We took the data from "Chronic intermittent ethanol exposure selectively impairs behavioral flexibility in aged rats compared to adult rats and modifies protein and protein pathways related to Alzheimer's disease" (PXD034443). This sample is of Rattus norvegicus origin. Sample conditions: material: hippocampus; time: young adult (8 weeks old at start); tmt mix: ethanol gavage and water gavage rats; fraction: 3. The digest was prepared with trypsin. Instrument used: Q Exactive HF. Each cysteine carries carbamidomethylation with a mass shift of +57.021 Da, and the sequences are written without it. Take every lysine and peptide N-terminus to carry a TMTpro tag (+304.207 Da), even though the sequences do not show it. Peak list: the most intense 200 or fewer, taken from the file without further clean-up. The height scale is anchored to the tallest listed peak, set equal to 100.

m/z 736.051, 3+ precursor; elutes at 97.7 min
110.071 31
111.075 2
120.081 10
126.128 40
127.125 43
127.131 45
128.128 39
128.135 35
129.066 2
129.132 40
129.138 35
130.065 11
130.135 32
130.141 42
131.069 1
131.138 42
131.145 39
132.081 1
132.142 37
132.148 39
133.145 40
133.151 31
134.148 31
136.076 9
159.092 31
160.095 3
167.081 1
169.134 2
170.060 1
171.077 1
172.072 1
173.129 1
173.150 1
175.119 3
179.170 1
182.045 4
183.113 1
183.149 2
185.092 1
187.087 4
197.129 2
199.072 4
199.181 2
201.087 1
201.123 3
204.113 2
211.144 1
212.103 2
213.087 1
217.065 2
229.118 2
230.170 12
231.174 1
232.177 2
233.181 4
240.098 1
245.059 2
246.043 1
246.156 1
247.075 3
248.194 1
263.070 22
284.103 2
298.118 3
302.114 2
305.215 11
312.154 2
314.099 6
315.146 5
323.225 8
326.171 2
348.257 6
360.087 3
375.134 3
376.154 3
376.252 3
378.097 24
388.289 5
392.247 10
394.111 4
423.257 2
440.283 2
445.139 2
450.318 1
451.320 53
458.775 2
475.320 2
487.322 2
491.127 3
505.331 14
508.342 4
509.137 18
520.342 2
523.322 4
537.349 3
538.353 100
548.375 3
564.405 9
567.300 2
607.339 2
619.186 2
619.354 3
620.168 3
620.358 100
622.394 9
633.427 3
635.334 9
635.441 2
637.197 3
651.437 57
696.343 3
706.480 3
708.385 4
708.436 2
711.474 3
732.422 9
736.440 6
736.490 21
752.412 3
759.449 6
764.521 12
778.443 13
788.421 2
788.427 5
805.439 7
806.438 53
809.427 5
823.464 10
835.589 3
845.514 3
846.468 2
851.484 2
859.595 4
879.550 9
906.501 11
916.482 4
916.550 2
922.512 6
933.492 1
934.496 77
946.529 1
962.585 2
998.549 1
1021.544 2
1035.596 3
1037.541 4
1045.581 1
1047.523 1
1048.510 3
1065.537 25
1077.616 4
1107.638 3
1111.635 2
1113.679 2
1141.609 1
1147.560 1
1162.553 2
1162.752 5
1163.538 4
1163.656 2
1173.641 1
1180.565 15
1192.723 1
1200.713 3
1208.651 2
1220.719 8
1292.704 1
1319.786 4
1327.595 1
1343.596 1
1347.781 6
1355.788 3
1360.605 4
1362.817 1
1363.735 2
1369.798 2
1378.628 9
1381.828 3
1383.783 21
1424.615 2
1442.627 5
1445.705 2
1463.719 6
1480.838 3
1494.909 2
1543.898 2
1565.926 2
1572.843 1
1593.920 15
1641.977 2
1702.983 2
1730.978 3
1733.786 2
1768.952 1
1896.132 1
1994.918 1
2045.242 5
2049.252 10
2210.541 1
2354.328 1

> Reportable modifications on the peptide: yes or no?
Yes. On the peptide: oxidation on M8.

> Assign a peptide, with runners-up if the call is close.
SLDWQMDM[Oxidation]DLLSK
P(correct): 0.99

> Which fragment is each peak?
126.13 tag reporter
127.13 tag reporter
127.13 tag reporter
128.13 tag reporter
128.14 tag reporter
129.13 tag reporter
129.14 tag reporter
130.14 tag reporter
130.14 tag reporter
131.14 tag reporter
131.15 tag reporter
132.14 tag reporter
132.15 tag reporter
133.15 tag reporter
133.15 tag reporter
134.15 tag reporter
159.09 immonium W
160.10 immonium W iso1
173.13 LS-CO internal
183.11 LS-H2O internal
201.12 LS internal
229.12 LD internal
247.08 MD internal
263.07 DM[Oxidation] internal
302.11 DW internal
305.22 cleaved tag
315.15 WQ internal
375.13 QMD internal
376.15 M[Oxidation]DL internal
378.10 DM[Oxidation]D internal
392.25 b1
394.11 MDM[Oxidation] internal
451.32 y1
487.32 b2-H2O
505.33 b2
509.14 MDM[Oxidation]D internal
520.34 y2-H2O
538.35 y2
620.36 b3
633.43 y3-H2O
651.44 y3
764.52 y4
778.44 a4
788.43 b4-H2O
806.44 b4
879.55 y5
906.50 a5
916.48 b5-H2O
934.50 b5
962.59 y6-CH4SO
1037.54 a6
1047.52 b6-H2O
1048.51 b6-NH3
1065.54 b6
1077.62 y7-CH4SO
1141.61 y7
1162.55 b7-H2O
1163.54 b7-NH3
1180.57 b7
1208.65 y8-CH4SO
1327.60 b8
1378.63 b9-CH4SO
1424.62 b9-H2O
1442.63 b9
Probably co-isolated: AVQEIAEQLLLESHPAR/3 at m/z 736.75, with y1 175.12, y2 246.16, b2 475.32, y5 567.30, y6 696.34, b4 732.42, y7 809.43, y8 922.51, y9 1035.60, b7 1045.58, y10 1163.66, b8 1173.64, y11 1292.70, y12 1363.74